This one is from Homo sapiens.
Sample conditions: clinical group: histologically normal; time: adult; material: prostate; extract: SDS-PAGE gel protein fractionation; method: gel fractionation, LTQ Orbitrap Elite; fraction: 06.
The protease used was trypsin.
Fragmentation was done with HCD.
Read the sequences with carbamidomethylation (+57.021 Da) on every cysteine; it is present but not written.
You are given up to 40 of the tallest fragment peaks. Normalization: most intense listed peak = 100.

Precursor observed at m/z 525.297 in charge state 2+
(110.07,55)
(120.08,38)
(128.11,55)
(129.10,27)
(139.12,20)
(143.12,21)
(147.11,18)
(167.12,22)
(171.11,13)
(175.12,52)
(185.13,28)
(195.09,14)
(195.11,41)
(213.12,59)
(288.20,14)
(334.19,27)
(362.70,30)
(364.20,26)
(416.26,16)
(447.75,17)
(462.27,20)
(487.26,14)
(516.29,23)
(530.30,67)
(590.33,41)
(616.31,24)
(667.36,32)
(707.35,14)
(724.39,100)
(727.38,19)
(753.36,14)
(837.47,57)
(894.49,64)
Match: (ac)-LGLGHNQIR
How sure: 99%
Other contenders: -
Modifications: acetylation on the N-terminus
Formula: C45H76N16O13
Calculated mass: 1048.5778 Da
Matched intensity: 74%
Taxon: Homo sapiens
Labelled peaks:
(110.07,55) H immonium
(120.08,38) n/a
(128.11,55) a1
(129.10,27) n/a
(139.12,20) n/a
(143.12,21) internal GL-CO
(147.11,18) n/a
(167.12,22) n/a
(171.11,13) internal GL
(175.12,52) y1
(185.13,28) a2
(195.09,14) internal GH
(195.11,41) b2-H2O
(213.12,59) b2
(288.20,14) y2
(334.19,27) y5^2
(362.70,30) y6^2
(364.20,26) n/a
(416.26,16) y3
(447.75,17) y8^2
(462.27,20) n/a
(487.26,14) n/a
(516.29,23) precursor-H2O^2
(530.30,67) y4
(590.33,41) n/a
(616.31,24) n/a
(667.36,32) y5
(707.35,14) y6-NH3
(724.39,100) y6
(727.38,19) n/a
(753.36,14) n/a
(837.47,57) y7
(894.49,64) y8